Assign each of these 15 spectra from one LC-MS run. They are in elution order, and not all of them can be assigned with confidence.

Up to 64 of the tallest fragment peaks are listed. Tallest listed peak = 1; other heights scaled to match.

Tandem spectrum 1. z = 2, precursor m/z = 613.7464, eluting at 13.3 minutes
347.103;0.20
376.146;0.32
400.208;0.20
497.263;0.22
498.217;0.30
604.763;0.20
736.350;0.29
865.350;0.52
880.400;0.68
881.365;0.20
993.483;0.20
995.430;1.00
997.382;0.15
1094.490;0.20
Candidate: C(cam)ADGSSC(cam)INSR (confidence 90%)
Interpreted peaks: 736.350 y6 | 880.400 y8 +GS | 995.430 y9 +D | 498.217 y9++ | 347.103 b3 +C(cam)AD

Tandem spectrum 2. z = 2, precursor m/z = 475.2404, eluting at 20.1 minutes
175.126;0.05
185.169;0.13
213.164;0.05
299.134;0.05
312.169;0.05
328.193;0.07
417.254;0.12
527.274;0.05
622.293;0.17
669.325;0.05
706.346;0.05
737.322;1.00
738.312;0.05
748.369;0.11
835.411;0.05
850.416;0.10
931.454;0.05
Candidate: VLDEFGNR (confidence 50%) or VIDGATMSR (confidence 40%)
Different peptides fit this precursor.
Interpreted peaks, assuming the first: 622.293 y5 | 737.322 y6 +D | 850.416 y7 +L | 213.164 b2 +VL | 328.193 b3 +D | 185.169 a2

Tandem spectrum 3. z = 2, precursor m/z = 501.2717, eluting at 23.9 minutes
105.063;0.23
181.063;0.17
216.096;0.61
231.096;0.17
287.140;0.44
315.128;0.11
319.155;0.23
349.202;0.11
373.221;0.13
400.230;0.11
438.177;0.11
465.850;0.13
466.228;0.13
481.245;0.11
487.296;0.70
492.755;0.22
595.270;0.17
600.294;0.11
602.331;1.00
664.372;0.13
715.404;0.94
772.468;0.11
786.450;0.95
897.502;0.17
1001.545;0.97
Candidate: SQALDGAAIR (confidence 90%)
Interpreted peaks: 487.296 y5 | 602.331 y6 +D | 715.404 y7 +L | 786.450 y8 +A | 216.096 b2 +SQ | 287.140 b3 +A | 349.202 y7-H2O++ | 492.755 p-NH3++ | 315.128 int. DGAA

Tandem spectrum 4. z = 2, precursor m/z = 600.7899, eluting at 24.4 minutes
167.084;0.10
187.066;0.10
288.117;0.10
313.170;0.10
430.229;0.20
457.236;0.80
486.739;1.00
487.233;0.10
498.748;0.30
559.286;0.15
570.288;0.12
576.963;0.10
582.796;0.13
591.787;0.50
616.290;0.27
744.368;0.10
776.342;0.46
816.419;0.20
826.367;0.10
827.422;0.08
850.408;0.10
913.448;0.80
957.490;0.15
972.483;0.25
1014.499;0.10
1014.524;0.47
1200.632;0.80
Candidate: ADTPSLGEGPEK (confidence 90%)
Interpreted peaks: 430.229 y4 | 616.290 y6 +GE | 816.419 y8 +SL | 913.448 y9 +P | 457.236 y9++ | 1014.499 y10 +T | 288.117 b3 +ADT | 498.748 y10-H2O++ | 591.787 p-H2O++

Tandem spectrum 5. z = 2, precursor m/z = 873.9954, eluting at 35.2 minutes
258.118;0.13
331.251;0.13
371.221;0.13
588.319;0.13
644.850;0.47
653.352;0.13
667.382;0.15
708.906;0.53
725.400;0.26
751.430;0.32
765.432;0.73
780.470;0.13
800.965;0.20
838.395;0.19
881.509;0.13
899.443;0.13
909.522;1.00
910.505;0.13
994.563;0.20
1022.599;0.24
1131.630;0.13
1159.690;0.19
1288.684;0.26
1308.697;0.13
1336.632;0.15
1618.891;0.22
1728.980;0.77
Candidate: VNRPSLLEIHEQLAK (confidence 90%)
Interpreted peaks: 725.400 y6 | 667.382 b6 | 780.470 b7 +L | 909.522 b8 +E | 1022.599 b9 +I | 1288.684 b11 +HE | 644.850 b11++ | 765.432 b13++ +QL

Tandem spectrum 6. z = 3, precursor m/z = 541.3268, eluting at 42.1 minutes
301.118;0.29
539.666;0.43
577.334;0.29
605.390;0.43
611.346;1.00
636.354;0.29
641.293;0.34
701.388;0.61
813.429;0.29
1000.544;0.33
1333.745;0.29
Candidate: IRRPVWINADILR (confidence 90%)
Interpreted peaks: 701.388 y6 | 1000.544 y8 +WI | 611.346 b10++ | 605.390 b5-NH3

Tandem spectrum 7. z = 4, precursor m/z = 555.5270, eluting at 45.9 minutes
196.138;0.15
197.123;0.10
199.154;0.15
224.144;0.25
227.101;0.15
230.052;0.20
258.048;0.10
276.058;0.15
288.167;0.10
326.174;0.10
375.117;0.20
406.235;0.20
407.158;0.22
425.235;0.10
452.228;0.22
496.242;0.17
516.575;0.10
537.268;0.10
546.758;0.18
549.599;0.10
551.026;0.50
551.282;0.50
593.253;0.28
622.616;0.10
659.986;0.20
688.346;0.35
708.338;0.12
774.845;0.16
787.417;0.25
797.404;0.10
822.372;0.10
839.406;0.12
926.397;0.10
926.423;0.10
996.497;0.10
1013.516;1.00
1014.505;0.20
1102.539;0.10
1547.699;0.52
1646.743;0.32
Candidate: QLLSMVC(cam)DMKPEVHVNYR (confidence 90%)
Interpreted peaks: 452.228 y3 +NYR | 688.346 y5 +HV | 787.417 y6 +V | 1013.516 y8 +PE | 1547.699 y12 | 516.575 y12+++ | 549.599 y13+++ +V | 659.986 y16+++ +LSM | 996.497 y8-NH3 | 224.144 b2-H2O | 425.235 b4-NH3 | 551.026 p-H2O++++ | 227.101 int. PE | 326.174 int. PEV

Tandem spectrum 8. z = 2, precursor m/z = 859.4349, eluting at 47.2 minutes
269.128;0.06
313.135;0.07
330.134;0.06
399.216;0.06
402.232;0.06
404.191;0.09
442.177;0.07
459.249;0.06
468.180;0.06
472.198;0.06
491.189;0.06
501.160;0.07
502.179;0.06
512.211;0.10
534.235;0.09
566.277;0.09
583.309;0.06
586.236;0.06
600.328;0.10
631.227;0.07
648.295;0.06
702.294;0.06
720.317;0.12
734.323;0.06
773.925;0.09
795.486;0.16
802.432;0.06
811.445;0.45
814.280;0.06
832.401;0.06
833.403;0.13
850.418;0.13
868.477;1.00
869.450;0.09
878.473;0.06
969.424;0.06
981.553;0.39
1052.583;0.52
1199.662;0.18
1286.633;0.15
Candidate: NGPYSFALGPNPTVQR (confidence 90%)
Interpreted peaks: 811.445 y7 | 868.477 y8 +G | 981.553 y9 +L | 1052.583 y10 +A | 1199.662 y11 +F | 600.328 y11++ | 773.925 y14++ +PYS | 802.432 y15++ +G | 269.128 b3 +NGP | 850.418 b8 | 583.309 y5-NH3 | 720.317 b7-NH3 | 832.401 b8-H2O | 833.403 b8-NH3

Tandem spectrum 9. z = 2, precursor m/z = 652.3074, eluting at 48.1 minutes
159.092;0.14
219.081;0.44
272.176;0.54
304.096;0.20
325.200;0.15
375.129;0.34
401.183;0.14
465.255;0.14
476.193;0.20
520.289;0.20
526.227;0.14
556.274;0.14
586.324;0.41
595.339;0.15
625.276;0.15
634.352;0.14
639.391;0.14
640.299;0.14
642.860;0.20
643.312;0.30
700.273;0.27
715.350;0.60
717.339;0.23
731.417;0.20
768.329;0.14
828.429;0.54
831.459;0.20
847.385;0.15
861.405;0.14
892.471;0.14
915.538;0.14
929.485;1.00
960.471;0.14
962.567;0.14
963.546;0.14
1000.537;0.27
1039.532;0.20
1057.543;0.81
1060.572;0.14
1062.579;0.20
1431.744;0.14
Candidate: DMGATLEWQPR (confidence 99%)
Interpreted peaks: 272.176 y2 +PR | 715.350 y5 +EWQ | 828.429 y6 +L | 929.485 y7 +T | 1000.537 y8 +A | 1057.543 y9 +G | 304.096 b3 +DMG | 375.129 b4 +A | 1039.532 y9-H2O | 219.081 a2 | 643.312 p-H2O++ | 159.092 Imm-W

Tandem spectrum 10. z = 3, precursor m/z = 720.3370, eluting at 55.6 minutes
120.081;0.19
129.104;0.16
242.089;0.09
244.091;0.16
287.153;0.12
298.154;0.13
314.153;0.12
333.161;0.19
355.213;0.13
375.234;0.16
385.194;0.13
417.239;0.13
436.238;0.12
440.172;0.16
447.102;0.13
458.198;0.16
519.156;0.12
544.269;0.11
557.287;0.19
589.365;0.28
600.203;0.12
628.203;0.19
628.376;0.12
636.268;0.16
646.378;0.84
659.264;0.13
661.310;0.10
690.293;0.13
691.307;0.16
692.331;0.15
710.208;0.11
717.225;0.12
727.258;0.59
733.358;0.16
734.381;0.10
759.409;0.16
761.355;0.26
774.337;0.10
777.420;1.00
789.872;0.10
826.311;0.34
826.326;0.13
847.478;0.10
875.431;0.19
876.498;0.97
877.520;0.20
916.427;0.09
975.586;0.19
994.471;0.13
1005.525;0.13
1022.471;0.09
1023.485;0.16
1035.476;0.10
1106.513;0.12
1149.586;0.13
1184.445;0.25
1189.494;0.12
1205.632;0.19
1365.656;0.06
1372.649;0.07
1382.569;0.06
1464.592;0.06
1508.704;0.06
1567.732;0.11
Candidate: C(cam)C(cam)SGYVVQDDVVMGTLTVR (confidence 99%)
Interpreted peaks: 375.234 y3 +TVR | 589.365 y5 +TL | 646.378 y6 +G | 777.420 y7 +M | 876.498 y8 +V | 1205.632 y11 +DDV | 727.258 b6 | 826.326 b7 +V | 1184.445 b10 +QDD | 1382.569 b12 +VV | 628.376 y6-H2O | 759.409 y7-H2O | 244.091 int. QD

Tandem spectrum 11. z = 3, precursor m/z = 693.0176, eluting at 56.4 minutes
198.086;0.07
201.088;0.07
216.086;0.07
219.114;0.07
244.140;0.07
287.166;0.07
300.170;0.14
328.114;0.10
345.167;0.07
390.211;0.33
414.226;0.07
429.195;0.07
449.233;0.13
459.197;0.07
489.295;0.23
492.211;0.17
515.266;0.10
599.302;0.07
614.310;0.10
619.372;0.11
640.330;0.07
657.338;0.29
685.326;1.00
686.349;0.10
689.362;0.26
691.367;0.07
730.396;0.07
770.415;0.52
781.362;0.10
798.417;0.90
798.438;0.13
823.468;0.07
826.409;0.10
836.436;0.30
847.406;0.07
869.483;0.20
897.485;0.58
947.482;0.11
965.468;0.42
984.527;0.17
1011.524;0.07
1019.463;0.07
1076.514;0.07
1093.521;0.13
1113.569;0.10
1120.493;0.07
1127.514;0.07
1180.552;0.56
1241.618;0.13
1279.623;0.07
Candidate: RQEEAALVSQEFAEVWGK (confidence 90%)
Interpreted peaks: 390.211 y3 +WGK | 689.362 y6 +AEV | 836.436 y7 +F | 965.468 y8 +E | 1093.521 y9 +Q | 1180.552 y10 +S | 1279.623 y11 +V | 640.330 y11++ | 685.326 b6 | 798.417 b7 +L | 897.485 b8 +V | 984.527 b9 +S | 1241.618 b11 +QE | 1076.514 y9-NH3 | 770.415 a7 | 869.483 a8 | 201.088 int. EA | 219.114 int. FA | 492.211 int. SQEF

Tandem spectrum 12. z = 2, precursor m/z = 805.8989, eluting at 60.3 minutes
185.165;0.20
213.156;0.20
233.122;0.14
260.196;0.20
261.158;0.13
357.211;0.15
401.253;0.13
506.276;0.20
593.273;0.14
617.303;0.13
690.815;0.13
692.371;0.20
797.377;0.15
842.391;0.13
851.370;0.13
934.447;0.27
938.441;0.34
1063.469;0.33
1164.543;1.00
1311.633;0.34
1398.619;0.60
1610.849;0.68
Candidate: VLSFTEQNWMDLK (confidence 90%)
Interpreted peaks: 260.196 y2 +LK | 934.447 y7 | 1063.469 y8 +E | 1164.543 y9 +T | 1398.619 y11 +SF | 213.156 b2 +VL | 357.211 y3-H2O | 690.815 y11-H2O++ | 185.165 a2 | 797.377 p-NH3++

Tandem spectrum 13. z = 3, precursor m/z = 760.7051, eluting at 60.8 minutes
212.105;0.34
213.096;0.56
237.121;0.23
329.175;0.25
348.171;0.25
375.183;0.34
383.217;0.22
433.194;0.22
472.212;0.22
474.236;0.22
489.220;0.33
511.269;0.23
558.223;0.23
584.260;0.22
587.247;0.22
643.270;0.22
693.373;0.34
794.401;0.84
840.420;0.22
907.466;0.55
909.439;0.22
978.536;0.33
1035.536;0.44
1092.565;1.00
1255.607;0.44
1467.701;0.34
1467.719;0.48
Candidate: IC(cam)TVQPNPDYGGAITFLEER (confidence 90%)
Interpreted peaks: 794.401 y6 | 978.536 y8 +AI | 1035.536 y9 +G | 1092.565 y10 +G | 1255.607 y11 +Y | 1467.719 y13 +PD | 474.236 b4 | 587.247 int. PNPDY

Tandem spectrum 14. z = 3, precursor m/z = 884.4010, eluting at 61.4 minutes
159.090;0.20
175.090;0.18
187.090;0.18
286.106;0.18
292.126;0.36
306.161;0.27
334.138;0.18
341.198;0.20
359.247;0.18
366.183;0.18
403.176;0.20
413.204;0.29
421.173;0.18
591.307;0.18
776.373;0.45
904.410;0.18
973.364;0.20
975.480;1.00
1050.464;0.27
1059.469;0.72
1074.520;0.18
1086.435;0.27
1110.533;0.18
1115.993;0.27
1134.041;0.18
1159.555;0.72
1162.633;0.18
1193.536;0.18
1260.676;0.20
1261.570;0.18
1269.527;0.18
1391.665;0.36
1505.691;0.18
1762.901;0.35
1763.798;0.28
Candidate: FWSLGSGC(cam)DHLMDAVAQC(cam)EQLAR (confidence 90%)
Interpreted peaks: 359.247 y3 +LAR | 776.373 y6 +C(cam)EQ | 975.480 y8 +AQ | 1074.520 y9 +V | 1391.665 y12 +MDA | 1059.469 y19++ | 1115.993 y20++ +L | 591.307 b5 | 1050.464 y19-H2O++ | 403.176 b3-H2O | 306.161 a2 | 159.090 Imm-W

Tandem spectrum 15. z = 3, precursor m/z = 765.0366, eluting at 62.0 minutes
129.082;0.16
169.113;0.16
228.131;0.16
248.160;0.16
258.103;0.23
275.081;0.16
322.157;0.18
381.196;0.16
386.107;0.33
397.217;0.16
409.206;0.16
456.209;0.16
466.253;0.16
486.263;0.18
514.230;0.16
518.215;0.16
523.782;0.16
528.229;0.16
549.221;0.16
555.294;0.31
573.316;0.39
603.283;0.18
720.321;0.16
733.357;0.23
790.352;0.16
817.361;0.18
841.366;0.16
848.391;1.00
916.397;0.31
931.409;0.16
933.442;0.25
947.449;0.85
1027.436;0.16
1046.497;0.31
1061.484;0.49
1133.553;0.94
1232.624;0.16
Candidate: GLTDNFADVQVSVVDC(cam)PDLTK (confidence 90%)
Interpreted peaks: 248.160 y2 +TK | 573.316 y5 +PDL | 733.357 y6 +C(cam) | 848.391 y7 +D | 947.449 y8 +V | 1133.553 y10 +SV | 1232.624 y11 +V | 933.442 b9 | 1061.484 b10 +Q | 916.397 b9-NH3

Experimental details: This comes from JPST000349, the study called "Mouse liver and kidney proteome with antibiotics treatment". In terms of species, the sample is from Mus musculus. Sample details: material: kidney. Proteolysis: trypsin. The experiment used TripleTOF 5600 as its mass spectrometer.